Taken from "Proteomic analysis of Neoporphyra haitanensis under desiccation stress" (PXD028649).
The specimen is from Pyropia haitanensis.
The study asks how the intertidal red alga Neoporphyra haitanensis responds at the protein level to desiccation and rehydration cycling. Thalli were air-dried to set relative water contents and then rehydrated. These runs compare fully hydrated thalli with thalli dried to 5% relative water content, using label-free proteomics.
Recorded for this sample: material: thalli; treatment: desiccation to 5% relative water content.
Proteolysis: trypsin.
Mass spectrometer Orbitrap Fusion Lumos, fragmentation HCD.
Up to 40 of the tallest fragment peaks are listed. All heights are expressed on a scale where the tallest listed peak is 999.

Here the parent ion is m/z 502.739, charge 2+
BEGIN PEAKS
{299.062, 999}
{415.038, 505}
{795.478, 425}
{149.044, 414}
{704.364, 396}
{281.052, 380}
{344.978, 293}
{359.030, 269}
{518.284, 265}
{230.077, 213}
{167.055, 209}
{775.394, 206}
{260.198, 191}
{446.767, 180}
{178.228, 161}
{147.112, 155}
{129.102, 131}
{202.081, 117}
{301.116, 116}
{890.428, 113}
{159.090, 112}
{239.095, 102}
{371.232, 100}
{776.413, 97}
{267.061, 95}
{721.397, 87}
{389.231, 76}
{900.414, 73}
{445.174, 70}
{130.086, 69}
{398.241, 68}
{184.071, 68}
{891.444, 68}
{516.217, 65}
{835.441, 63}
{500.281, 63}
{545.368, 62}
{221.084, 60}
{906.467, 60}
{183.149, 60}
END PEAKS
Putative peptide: NDAWEELK
ID confidence: 99%
Mods: none
Formula: C44H65N11O16
Explained intensity: 31%
Backbone bonds with an ion: 6 of 7
Neutral mass: 1003.463 Da
Residues the ladder does not order: none
What each peak is: y5+ at 704.364, y4+ at 518.284, b2+ at 230.077, y6+ at 775.394, y2+ at 260.198, y1+ at 147.112, y1-H2O+ at 129.102, a2+ at 202.081, b3+ at 301.116, y7+ at 890.428, immonium W at 159.090, y3-H2O+ at 371.232, WEE internal at 445.174, y1-NH3+ at 130.086